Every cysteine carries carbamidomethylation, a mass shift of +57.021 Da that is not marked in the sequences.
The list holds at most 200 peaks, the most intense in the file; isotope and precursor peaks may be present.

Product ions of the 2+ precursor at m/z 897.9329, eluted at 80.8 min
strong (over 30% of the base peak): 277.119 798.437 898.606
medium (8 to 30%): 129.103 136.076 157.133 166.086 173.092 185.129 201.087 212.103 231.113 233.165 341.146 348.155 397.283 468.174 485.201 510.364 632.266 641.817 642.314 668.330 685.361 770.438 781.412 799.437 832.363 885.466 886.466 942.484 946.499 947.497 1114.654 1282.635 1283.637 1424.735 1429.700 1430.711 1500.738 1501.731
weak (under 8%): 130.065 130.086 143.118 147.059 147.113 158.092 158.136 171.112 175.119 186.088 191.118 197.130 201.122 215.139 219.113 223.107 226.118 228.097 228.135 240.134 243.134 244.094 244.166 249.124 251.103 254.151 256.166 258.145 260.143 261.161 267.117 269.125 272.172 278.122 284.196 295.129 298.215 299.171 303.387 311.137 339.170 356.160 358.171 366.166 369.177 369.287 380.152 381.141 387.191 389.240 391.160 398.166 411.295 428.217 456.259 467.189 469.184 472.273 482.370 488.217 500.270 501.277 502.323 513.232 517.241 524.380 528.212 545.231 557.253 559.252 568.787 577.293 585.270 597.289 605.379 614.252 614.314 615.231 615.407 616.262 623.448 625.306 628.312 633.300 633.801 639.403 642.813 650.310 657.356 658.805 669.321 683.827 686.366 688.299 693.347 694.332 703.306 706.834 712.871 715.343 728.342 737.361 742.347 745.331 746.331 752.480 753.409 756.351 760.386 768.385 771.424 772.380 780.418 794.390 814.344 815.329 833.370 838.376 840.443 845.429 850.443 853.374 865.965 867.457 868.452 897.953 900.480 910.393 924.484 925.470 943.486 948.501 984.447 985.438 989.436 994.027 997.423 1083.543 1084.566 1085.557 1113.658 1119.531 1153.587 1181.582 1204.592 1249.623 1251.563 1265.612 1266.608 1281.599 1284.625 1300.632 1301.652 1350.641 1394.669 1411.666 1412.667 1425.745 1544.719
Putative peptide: KEELNAISGPNEFAEF
Probability: 0.99
Could also be: nothing close
Chemical formula: C80H119N19O28
Theoretical neutral mass: 1793.8472 Da
Precursor mass error: +2.3 ppm
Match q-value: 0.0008
Taxon: Homo sapiens
Observed mass: 1793.851 Da
Fragment matches: 166.086 = y1, 295.129 = y2, 366.166 = y3, 513.232 = y4, 853.374 = y7, 910.393 = y8, 997.423 = y9, 258.145 = b2, 387.191 = b3, 500.270 = b4, 614.314 = b5, 685.361 = b6, 798.437 = b7, 885.466 = b8, 942.484 = b9, 1153.587 = b11, 577.293 = b11++, 1282.635 = b12, 641.817 = b12++, 1429.700 = b13, 715.343 = b13++, 1500.738 = b14, 277.119 = y2-H2O, 348.155 = y3-H2O, 240.134 = b2-H2O, 369.177 = b3-H2O, 597.289 = b5-NH3, 668.330 = b6-NH3, 780.418 = b7-H2O, 781.412 = b7-NH3, 867.457 = b8-H2O, 924.484 = b9-H2O, 925.470 = b9-NH3, 568.787 = b11-NH3++, 1265.612 = b12-NH3, 633.300 = b12-NH3++, 1411.666 = b13-H2O, 1412.667 = b13-NH3, 706.834 = b13-NH3++, 742.347 = b14-NH3++, 657.356 = a6, 770.438 = a7, 269.125 = internal-GPN, 299.171 = internal-LNA, 341.146 = internal-PNE, 356.160 = internal-SGPN, 391.160 = internal-NEF, 398.166 = internal-GPNE, 428.217 = internal-ELNA, 488.217 = internal-PNEF, 559.252 = internal-PNEFA, 688.299 = internal-PNEFAE, 278.122 = y2-H2O iso1, 501.277 = b4 iso1, 633.801 = b12-NH3++ iso1, 642.314 = b12++ iso1, 642.813 = b12++ iso2, 686.366 = b6 iso1, 799.437 = b7 iso1, 886.466 = b8 iso1, 943.486 = b9 iso1, 1266.608 = b12-NH3 iso1, 1283.637 = b12 iso1, 1430.711 = b13 iso1, 1501.731 = b14 iso1

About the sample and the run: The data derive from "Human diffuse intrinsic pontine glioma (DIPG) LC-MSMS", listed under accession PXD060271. Sample source (organism): Homo sapiens. Conditions of this sample: material: cells; extract: anti-Flag immunoprecipitation. The peptides come from proteins digested with trypsin. Fragmentation was carried out by HCD, with Q Exactive HF as the instrument.